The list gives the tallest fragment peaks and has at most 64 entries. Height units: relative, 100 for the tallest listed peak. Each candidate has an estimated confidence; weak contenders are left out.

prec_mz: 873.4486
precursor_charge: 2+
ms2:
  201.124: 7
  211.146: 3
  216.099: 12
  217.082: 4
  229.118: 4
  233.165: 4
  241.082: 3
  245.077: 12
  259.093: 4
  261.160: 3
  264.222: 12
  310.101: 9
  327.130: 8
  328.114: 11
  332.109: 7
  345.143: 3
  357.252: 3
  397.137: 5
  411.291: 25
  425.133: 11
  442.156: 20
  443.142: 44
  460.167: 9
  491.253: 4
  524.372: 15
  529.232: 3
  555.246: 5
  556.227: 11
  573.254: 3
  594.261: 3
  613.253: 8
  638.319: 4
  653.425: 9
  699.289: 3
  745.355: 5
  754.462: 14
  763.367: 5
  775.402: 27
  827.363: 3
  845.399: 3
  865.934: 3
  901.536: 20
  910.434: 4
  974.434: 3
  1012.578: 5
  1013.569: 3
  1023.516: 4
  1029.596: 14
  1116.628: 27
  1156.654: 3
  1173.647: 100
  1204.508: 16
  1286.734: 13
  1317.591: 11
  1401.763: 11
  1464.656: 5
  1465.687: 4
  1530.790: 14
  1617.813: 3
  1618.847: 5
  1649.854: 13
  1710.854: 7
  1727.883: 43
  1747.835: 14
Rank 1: QSEDLGSQFTEIFIK[Label:2H(4)]
Posterior probability: 99%
Mass error: +0.3 ppm
Intensity explained: 73%
Cleavages seen: 13 of 14
Source protein: General vesicular transport factor p115 (USO1, O60763)
Protein positions: 105-119
Taxon: Homo sapiens
Residues whose order the peaks leave open: I14-K15
What each peak is: y(10) at 1173.647, b(4)-NH3 at 443.142, y(9) at 1116.628, y(3) at 411.291, y(7) at 901.536, b(4)-H2O at 442.156, b(11)-H2O at 1204.508, y(4) at 524.372, y(6) at 754.462, y(8) at 1029.596, y(13) at 1530.790, y(11) at 1286.734, internal ED at 245.077, b(2) at 216.099, y(2) at 264.222, b(5)-NH3 at 556.227, b(12)-H2O at 1317.591, y(12) at 1401.763, b(3)-NH3 at 328.114, b(4) at 460.167, y(5) at 653.425, b(3)-H2O at 327.130, b(6)-NH3 at 613.253, internal SED at 332.109, internal DL-CO at 201.124, b(5)-H2O at 555.246, y(8)-NH3 at 1012.578, b(13)-H2O at 1464.656, internal SE at 217.082, internal DL at 229.118, internal FTEI at 491.253, internal IF-CO at 233.165, b(8)-H2O at 827.363, internal IF at 261.160, b(3) at 345.143, b(9)-H2O at 974.434, b(5) at 573.254, y(14) at 1617.813, b(7)-H2O at 699.289

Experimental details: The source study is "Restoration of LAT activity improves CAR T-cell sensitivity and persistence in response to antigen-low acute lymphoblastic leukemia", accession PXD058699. Organism of origin: Homo sapiens. Proteins were digested with trypsin. Spectra were acquired on Q Exactive HF-X. Note that fragments of known charge are reported as if singly charged.